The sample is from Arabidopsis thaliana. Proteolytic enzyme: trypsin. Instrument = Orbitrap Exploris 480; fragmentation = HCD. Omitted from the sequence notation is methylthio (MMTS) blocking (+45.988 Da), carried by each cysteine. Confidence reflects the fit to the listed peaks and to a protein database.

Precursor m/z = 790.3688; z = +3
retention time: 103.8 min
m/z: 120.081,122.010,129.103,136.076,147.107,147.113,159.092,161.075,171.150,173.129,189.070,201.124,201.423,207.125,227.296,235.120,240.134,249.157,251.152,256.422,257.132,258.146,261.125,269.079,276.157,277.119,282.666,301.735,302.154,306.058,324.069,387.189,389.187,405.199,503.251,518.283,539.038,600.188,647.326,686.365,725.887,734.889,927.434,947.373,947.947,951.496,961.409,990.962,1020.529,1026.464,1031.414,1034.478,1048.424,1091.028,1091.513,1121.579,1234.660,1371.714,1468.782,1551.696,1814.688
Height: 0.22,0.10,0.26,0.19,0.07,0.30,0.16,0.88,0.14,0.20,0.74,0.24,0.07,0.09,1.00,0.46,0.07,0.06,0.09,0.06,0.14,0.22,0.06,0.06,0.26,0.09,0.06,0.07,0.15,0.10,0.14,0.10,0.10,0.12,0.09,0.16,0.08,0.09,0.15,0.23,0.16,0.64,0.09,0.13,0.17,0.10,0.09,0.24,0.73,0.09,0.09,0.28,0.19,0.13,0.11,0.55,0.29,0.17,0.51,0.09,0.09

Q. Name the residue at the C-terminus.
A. Lysine [K].

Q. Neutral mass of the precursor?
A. Subtract 1.00728 from the m/z and multiply the result by 3: 2368.085 Da.

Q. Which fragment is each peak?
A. y1 147.113 | y2 276.157 | y3 405.199 | y4 518.283 | y5 647.326 | y8 1020.529 | y9 1121.579 | y10 1234.660 | y11 1371.714 | y11++ 686.365 | y12 1468.782 | y12++ 734.889 | y16++ 990.962 | y17++ 1034.478 | y18++ 1091.028 | b2 189.070 | b3 302.154 | b4 389.187 | y1-H2O 129.103 | y2-H2O 258.146 | y3-H2O 387.189 | y12-H2O++ 725.887 | a2 161.075 | int(IS-CO) 173.129 | int(IS) 201.124 | int(PH-CO) 207.125 | int(PH) 235.120 | int(HL) 251.152 | int(PY) 261.125 | int(FE) 277.119 | int(SSC-H2O) 306.058 | int(SSC) 324.069 | int(PYIE) 503.251 | Imm-F 120.081 | Imm-Y 136.076

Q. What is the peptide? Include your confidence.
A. GMISSCFEPHLTPYIELEEK [almost certain]

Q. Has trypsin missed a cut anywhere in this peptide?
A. No.

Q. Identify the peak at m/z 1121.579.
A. It is y9 at m/z 1121.579: the last 9 residues (TPYIELEEK), charge 1+.

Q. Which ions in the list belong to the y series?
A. y1, y2, y3, y4, y5, y8, y9, y10, y11, y12, y16, y17 and y18.